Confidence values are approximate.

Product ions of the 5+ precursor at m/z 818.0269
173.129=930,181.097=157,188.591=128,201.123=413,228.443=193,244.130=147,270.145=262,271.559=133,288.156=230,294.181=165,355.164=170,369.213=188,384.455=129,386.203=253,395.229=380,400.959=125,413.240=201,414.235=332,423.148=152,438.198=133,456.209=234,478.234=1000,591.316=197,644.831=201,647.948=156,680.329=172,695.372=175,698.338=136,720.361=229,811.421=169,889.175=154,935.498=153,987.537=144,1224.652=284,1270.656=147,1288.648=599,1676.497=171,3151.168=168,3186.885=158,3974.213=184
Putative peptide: SISVGSTVLDLNTVASNIADSELPTITVPEQTLEIPSM(+15.99)K
Assignment confidence: 0.60
Matched peaks:
173.129=930 [a2+],181.097=157 [unknown],188.591=128 [unknown],201.123=413 [b2+],228.443=193 [unknown],244.130=147 [internal-SVG],270.145=262 [b3-H2O+],271.559=133 [unknown],288.156=230 [b3+],294.181=165 [unknown],355.164=170 [internal-PEQ],369.213=188 [b4-H2O+],384.455=129 [unknown],386.203=253 [internal-NTVA],395.229=380 [unknown],400.959=125 [unknown],413.240=201 [internal-PTIT],414.235=332 [y4-CH4SO+],423.148=152 [unknown],438.198=133 [unknown],456.209=234 [internal-PEQT],478.234=1000 [y4+],591.316=197 [y5+],644.831=201 [y11++],647.948=156 [unknown],680.329=172 [unknown],695.372=175 [unknown],698.338=136 [internal-PEQTLE],720.361=229 [y6+],811.421=169 [unknown],889.175=154 [unknown],935.498=153 [unknown],987.537=144 [unknown],1224.652=284 [y11-CH4SO+],1270.656=147 [b13-NH3+],1288.648=599 [y11+],1676.497=171 [unknown],3151.168=168 [unknown],3186.885=158 [unknown],3974.213=184 [unknown]

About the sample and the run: Digestion: trypsin. Tandem mass spectra were obtained on Q Exactive.